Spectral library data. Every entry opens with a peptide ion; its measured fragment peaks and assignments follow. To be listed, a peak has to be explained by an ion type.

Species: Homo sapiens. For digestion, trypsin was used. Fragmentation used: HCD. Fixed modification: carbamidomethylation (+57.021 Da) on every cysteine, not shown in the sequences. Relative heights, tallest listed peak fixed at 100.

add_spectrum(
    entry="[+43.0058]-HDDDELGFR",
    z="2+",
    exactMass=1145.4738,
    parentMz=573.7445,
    data={181.071: (41, "b1"), 296.099: (5, "b2"), 322.185: (7, "y2"), 362.181: (5, "y3-NH3"), 379.207: (42, "y3"), 492.291: (38, "y4"), 565.229: (67, "parent-NH3 2+"), 603.323: (8, "y5-H2O"), 621.333: (44, "y5"), 736.359: (45, "y6"), 851.386: (49, "y7"), 949.395: (5, "y8-NH3"), 966.412: (100, "y8")}
)
Est. probability: 0.99

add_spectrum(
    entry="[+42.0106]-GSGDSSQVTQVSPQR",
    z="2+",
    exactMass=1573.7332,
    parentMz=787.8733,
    data={175.119: (100, "y1"), 187.071: (9, "b2"), 244.092: (9, "b3"), 260.088: (24, "SGD internal"), 341.109: (19, "b4-H2O"), 359.120: (27, "b4"), 400.229: (38, "y3"), 428.140: (9, "b5-H2O"), 446.150: (29, "b5"), 487.260: (77, "y4"), 515.174: (14, "b6-H2O"), 586.336: (21, "y5"), 643.231: (17, "b7-H2O"), 714.393: (24, "y6"), 778.856: (29, "parent-H2O 2+"), 815.437: (75, "y7"), 914.505: (40, "y8"), 1042.576: (25, "y9"), 1088.494: (15, "b11"), 1129.611: (22, "y10"), 1216.651: (12, "y11")}
)
Est. probability: 0.99

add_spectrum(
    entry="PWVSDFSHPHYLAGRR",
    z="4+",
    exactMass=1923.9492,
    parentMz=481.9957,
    data={110.072: (67, "immonium H"), 120.081: (22, "immonium F"), 136.076: (35, "immonium Y"), 158.093: (5, "y1-NH3"), 159.092: (41, "immonium W"), 175.119: (59, "y1"), 187.108: (14, "VS internal"), 225.098: (12, "SH internal"), 235.120: (32, "HP internal"), 256.145: (52, "a2"), 284.141: (42, "b2"), 368.219: (11, "y6 2+"), 383.209: (11, "b3"), 436.746: (12, "y7 2+"), 459.279: (12, "y4"), 476.762: (9, "y8-NH3 2+"), 485.273: (100, "y8 2+"), 553.804: (15, "y9 2+"), 597.318: (21, "y10 2+"), 670.852: (47, "y11 2+"), 728.367: (23, "y12 2+"), 763.374: (12, "y13-NH3 2+"), 771.884: (65, "y13 2+"), 772.385: (78, "y13 2+ iso1"), 821.418: (9, "y14 2+"), 821.919: (17, "y14 2+ iso1"), 969.539: (12, "y8")}
)
Est. probability: 0.99